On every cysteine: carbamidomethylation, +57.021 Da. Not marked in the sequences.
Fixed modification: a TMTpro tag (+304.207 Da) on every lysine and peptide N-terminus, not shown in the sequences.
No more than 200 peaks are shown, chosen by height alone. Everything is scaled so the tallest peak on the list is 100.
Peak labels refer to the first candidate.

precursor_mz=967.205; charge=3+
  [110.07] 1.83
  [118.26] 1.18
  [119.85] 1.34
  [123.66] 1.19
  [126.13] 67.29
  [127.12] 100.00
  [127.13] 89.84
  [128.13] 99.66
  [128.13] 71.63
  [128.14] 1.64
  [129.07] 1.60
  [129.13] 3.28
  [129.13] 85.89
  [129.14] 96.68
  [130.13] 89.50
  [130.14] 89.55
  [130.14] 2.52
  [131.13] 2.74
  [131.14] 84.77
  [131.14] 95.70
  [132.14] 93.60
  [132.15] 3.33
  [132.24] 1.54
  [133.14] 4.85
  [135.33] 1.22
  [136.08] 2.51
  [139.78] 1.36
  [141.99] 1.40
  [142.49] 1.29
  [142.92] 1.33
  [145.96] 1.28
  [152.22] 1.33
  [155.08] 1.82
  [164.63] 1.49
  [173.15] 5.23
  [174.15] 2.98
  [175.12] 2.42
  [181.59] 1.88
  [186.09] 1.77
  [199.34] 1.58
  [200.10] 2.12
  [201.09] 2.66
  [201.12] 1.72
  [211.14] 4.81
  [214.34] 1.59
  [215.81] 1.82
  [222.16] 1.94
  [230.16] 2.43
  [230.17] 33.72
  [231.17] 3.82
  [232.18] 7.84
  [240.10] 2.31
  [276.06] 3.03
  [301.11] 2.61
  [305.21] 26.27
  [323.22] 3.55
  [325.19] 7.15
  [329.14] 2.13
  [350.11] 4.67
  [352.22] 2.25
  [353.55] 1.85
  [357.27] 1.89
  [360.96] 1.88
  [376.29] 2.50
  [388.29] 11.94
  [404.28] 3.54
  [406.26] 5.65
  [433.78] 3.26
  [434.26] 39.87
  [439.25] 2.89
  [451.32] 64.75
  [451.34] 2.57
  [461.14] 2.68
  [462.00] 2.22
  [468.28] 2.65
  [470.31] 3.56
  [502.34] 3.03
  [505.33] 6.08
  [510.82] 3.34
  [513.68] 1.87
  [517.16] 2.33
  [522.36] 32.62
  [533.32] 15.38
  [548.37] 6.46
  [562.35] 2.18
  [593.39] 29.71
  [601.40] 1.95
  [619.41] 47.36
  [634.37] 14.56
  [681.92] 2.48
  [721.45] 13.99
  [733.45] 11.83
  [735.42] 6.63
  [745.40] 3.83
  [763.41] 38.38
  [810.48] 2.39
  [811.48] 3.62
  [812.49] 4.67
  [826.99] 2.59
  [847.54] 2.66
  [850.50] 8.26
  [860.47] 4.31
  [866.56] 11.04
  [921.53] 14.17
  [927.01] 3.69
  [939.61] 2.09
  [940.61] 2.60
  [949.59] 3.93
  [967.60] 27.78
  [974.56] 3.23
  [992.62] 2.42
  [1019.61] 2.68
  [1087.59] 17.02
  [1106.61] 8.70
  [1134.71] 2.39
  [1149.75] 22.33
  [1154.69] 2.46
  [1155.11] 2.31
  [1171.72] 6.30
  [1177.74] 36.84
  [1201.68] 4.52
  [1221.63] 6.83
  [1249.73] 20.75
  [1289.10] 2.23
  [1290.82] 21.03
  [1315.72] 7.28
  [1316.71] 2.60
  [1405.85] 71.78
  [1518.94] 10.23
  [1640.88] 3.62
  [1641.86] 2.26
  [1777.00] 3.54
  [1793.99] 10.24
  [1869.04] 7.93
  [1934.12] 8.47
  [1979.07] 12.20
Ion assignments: 451.32 -> y1 | 522.36 -> y2 | 593.39 -> y3 | 721.45 -> y4 | 850.50 -> y5 | 921.53 -> y6 | 1106.61 -> y8 | 1221.63 -> y9 | 434.26 -> b1 | 866.56 -> b2 | 433.78 -> b2 2+ | 1177.74 -> b5 | 1290.82 -> b6 | 1405.85 -> b7 | 1518.94 -> b8 | 1793.99 -> b10 | 1979.07 -> b12 | 505.33 -> y2-NH3 | 949.59 -> b3-H2O | 406.26 -> a1 | 939.61 -> a3 | 1149.75 -> a5 | 186.09 -> internal GQ | 200.10 -> internal QA | 201.09 -> internal AE | 211.14 -> internal PL | 276.06 -> internal CD | 301.11 -> internal DGQ | 329.14 -> internal QAE | 439.25 -> internal PLID | 461.14 -> internal CDGQ | 305.21 -> whole tag | 126.13 -> reporter ion | 127.12 -> reporter ion | 127.13 -> reporter ion | 128.13 -> reporter ion | 128.13 -> reporter ion | 128.14 -> reporter ion | 129.13 -> reporter ion | 129.13 -> reporter ion | 129.14 -> reporter ion | 130.13 -> reporter ion | 130.14 -> reporter ion | 130.14 -> reporter ion | 131.13 -> reporter ion | 131.14 -> reporter ion | 131.14 -> reporter ion | 132.14 -> reporter ion | 132.15 -> reporter ion | 133.14 -> reporter ion
Match: EKTPLIDLCDGQAEQAAK
Estimated probability: 99%
Next best: none found
Modifications: only the fixed ones
Elemental formula: C107[13C]21H214N26[15N]6O40S
Calculated mass: 2898.5942 Da
Bonds covered: 14 of 17
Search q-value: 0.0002
Protein's organism: Mus musculus
Neutral mass: 2898.593 Da
Order taken from the database: T3-L5, G11-Q12

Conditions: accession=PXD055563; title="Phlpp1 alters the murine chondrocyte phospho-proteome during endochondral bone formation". The sample under study is from Mus musculus. Experimental condition: material: chondrocytes; extract: total protein (unenriched); fraction: 03. enzyme=trypsin. Measured on Orbitrap Fusion Lumos.